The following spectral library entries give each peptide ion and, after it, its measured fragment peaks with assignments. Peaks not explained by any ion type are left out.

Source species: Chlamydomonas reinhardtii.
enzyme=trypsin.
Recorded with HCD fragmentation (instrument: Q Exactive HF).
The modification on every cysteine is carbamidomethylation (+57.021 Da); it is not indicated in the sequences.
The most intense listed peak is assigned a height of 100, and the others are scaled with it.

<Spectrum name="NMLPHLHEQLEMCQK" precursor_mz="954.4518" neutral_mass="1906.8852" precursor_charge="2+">
<mzs>246.090 218.096 775.367 235.119 1549.726 359.174 1202.518 566.239 435.200 207.124 258.144 671.826 593.285 808.363 275.171 129.102 289.097 1315.606 706.369 257.159 348.204 147.113 843.420 936.421 945.930 1065.461 101.071 695.289 742.363 110.071 133.043 251.149</mzs>
<intensities>100 88 87 73 46 44 42 38 36 30 27 25 23 21 20 19 18 18 17 16 16 15 15 14 14 13 13 13 13 12 11 9</intensities>
<annotation>"b2" "a2" "y12++" "PH internal" "y12" "b3" "y9" "y4" "y3" "PH-CO internal" "y2-NH3" "b11++" "b5" "y6" "y2" "y1-H2O" "CQ internal" "y10" "b6" "y2-H2O" "LPH internal" "y1" "b7" "y7" "precursor-NH3++" "y8" "imm(Q)" "y5" "PHLHEQ internal" "imm(H)" "imm(C(cam))" "HL internal"</annotation>
</Spectrum>
Reliability: 0.99